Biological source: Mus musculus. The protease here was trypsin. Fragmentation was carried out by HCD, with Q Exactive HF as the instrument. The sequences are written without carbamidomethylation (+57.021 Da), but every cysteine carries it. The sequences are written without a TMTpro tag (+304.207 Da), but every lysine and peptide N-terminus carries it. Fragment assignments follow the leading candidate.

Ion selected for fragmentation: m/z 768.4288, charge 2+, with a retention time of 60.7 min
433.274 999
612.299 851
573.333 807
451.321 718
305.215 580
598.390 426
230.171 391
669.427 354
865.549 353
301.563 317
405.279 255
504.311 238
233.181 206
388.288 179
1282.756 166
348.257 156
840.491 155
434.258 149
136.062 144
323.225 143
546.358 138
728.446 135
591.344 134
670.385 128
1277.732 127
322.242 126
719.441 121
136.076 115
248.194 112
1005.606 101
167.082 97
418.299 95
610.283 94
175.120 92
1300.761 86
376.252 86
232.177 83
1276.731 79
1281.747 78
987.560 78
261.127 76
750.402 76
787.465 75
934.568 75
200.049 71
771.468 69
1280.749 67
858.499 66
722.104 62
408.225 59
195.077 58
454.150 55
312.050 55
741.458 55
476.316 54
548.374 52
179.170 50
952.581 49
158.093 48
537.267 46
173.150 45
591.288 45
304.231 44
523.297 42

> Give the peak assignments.
451.321: y1 +K, 598.390: y2 +F, 669.427: y3 +A, 865.549: y5 +PV, 433.274: b1 +Q, 504.311: b2 +A, 934.568: y6-H3PO4, 1005.606: y7-H3PO4, 573.333: b3-H3PO4, 670.385: b4-H3PO4, 840.491: b6-H3PO4, 987.560: b7-H3PO4, 405.279: a1, 476.316: a2, 719.441: precursor-H3PO4++, 305.215: cleaved tag

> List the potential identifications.
- QAS(+79.97)PVAFK, very high

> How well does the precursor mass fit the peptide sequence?
theoretical_mz=768.4276; error=+1.6 ppm.